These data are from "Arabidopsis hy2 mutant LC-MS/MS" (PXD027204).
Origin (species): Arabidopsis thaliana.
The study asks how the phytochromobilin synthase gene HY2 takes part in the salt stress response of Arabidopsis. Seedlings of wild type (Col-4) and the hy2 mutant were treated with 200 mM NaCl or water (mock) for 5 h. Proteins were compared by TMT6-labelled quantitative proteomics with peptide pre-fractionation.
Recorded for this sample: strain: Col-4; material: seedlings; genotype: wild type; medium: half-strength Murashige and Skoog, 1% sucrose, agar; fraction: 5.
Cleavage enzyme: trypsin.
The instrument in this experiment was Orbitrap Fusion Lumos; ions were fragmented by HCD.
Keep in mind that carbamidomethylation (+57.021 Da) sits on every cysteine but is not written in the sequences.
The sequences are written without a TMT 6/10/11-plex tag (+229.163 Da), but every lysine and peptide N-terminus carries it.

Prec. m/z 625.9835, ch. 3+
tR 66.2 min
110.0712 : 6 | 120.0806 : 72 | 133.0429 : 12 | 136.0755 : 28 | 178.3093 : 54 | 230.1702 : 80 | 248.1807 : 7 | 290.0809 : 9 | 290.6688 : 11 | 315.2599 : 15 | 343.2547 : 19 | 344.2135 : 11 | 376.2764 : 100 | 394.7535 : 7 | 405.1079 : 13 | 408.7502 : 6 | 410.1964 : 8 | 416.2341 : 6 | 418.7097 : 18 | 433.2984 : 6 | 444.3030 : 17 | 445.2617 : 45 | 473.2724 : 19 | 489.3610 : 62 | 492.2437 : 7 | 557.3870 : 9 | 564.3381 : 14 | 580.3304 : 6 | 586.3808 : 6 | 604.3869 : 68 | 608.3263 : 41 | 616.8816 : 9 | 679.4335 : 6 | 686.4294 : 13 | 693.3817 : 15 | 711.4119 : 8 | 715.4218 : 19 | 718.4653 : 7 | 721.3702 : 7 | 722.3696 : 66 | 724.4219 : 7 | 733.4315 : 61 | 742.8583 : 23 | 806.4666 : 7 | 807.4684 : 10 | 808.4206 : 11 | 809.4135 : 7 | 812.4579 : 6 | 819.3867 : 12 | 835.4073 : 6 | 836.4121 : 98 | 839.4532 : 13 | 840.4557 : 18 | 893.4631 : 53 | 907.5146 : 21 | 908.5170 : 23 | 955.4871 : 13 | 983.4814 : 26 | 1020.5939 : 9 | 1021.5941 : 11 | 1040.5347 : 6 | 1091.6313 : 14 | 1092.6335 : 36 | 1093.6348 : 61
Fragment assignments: 376.2764 -> y1, 836.4121 -> b5, 230.1702 -> cleaved tag, 120.0806 -> imm. F, 604.3869 -> y3, 722.3696 -> b4, 489.3610 -> y2, 733.4315 -> y4, 893.4631 -> y5, 445.2617 -> b2, 608.3263 -> b3, 136.0755 -> imm. Y, 983.4814 -> b6, 715.4218 -> y4-H2O, 955.4871 -> a6, 405.1079 -> int CED, 819.3867 -> b5-NH3, 133.0429 -> imm. C(cam), 344.2135 -> b1, 808.4206 -> a5, 290.0809 -> int CE, 580.3304 -> a3, 586.3808 -> y3-H2O, 1040.5347 -> y6
Top hit: NTYNNFCEDLK [99%]
PTMs: only the fixed ones
Chemical formula: C76[13C]8H128N18[15N]2O26S
Monoisotopic mass: 1874.9238 Da
Precursor error: +2.6 ppm
Bonds covered: 10 of 10
Measured neutral mass: 1874.929 Da
Order not shown by the fragments: none